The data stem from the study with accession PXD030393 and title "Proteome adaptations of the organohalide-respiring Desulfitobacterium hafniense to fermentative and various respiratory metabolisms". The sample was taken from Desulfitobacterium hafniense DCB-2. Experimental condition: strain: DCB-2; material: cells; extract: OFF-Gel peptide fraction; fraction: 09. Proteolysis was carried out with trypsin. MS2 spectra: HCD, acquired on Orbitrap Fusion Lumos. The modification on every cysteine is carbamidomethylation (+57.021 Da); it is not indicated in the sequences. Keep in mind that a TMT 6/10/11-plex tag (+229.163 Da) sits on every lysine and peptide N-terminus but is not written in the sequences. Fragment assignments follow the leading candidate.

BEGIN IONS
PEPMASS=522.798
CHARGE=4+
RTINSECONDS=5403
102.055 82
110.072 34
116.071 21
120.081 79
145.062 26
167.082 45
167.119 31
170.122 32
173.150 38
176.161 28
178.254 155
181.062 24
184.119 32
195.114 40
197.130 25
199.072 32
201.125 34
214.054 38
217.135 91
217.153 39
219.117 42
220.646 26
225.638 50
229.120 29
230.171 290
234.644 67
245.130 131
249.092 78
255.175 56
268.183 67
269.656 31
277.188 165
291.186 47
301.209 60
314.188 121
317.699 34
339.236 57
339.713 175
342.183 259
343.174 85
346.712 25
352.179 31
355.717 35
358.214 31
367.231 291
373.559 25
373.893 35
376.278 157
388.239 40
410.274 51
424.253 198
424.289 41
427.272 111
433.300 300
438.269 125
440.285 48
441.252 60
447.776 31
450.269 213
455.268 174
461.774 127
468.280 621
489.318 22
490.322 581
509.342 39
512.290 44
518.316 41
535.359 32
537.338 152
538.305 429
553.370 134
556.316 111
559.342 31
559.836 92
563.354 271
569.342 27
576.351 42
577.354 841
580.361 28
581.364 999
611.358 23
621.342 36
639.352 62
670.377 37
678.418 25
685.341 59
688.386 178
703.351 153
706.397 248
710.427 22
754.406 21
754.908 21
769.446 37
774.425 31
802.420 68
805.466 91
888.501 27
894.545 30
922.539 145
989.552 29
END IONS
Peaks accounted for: y1 +K 376.278, y2 +G 433.300, y2 2+ 217.153, y3 +G 490.322, y4 +S 577.354, y5 +E 706.397, y6 +V 805.466, y12 2+ 754.406, b1 +H 367.231, b1 2+ 184.119, b2 +T 468.280, b2 2+ 234.644, b3 +I 581.364, b3 2+ 291.186, b4 +P 678.418, b4 2+ 339.713, b5 2+ +P 388.239, b6 +F 922.539, b6 2+ 461.774, b7 2+ +I 518.316, y4-H2O 559.342, y5-H2O 688.386, y7-CH4SO 888.501, y8-CH4SO 989.552, b2-H2O 450.269, b2-H2O 2+ 225.638, b3-H2O 563.354, b8-H2O 2+ 559.836, a1 339.236, a2 440.285, a3 553.370, a6 894.545, int(SG) 145.062, int(PP-CO) 167.119, int(PP) 195.114, int(VE-CO) 201.125, int(PF-CO) 217.135, int(VE) 229.120, int(PF) 245.130, int(TM[Oxidation]) 249.092, int(PPF) 342.183, int(PFI) 358.214, int(IPPF) 455.268, int(PPFIT) 556.316, int(PPFITM[Oxidation]) 703.351, immonium E 102.055, immonium H 110.072, immonium F 120.081, intact tag 230.171, y12 2+ 13C 754.908
Assignment: HTIPPFITM[Oxidation]VESGGK
Probability correct: 0.99
Elemental formula: C89[13C]8H156N20[15N]2O26S
Calculated monoisotopic mass: 2087.1491 Da
Share of listed intensity explained: 72%
Organism: Desulfitobacterium hafniense
Observed mass: 2087.163 Da
Residues the ladder does not order: T8-M9